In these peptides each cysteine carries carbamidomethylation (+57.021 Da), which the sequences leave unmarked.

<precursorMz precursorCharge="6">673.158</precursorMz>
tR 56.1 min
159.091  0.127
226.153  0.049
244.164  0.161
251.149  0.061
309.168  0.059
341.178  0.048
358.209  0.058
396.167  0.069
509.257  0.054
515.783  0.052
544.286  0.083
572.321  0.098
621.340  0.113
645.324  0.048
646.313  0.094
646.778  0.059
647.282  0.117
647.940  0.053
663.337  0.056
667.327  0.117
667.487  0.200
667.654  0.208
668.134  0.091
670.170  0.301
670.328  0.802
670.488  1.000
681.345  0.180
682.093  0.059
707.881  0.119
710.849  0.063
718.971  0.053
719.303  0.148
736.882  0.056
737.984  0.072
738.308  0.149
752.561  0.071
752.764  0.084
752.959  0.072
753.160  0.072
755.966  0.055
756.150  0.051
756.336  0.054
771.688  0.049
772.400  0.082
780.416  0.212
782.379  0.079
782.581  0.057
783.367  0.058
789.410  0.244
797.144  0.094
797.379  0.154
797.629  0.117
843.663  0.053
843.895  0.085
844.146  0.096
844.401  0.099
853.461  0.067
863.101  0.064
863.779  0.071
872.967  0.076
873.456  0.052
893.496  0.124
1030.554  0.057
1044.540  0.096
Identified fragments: 670.328 (prec-NH3^6), 789.410 (y13++), 780.416 (y6+), 681.345 (y5+), 244.164 (y2+), 159.091 (immonium W), 893.496 (y7+), 707.881 (y12++), 621.340 (y16+++), 572.321 (y9++), 646.313 (b5-NH3+), 544.286 (y4+), 396.167 (b3-NH3+), 853.461 (y14++), 863.101 (y23+++), 646.778 (b11-H2O++), 358.209 (y3+), 1030.554 (y8+), 663.337 (b5+), 509.257 (b4-NH3+), 515.783 (y8++), 226.153 (y2-H2O+), 341.178 (y5++), 645.324 (b5-H2O+)
Proposed peptides:
1. QFHLHWGSSDDHGSEHTVDGVKYAAELHLVHWNPK, fairly high
Modifications: none
Formula: C182H257N53O53
Matched intensity: 40%
Bonds covered: 14 of 34
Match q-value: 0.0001
Measured neutral mass: 4032.904 Da

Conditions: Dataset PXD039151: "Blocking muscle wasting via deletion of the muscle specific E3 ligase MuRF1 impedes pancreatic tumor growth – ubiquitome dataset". The sample comes from Mus musculus. Tibialis anterior muscles pooled per group (3-6 mice), proteins extracted and trypsin digested, diGly (K-ε-GG) peptides enriched with the PTMScan Ubiquitin Remnant Motif kit, LC-MS/MS on Orbitrap Fusion Lumos. Sample details: material: tibialis anterior muscle (pooled); extract: diGly (K-ε-GG) ubiquitin remnant peptide enrichment. The digestion used trypsin. Which instrument and fragmentation? Orbitrap Fusion Lumos and HCD.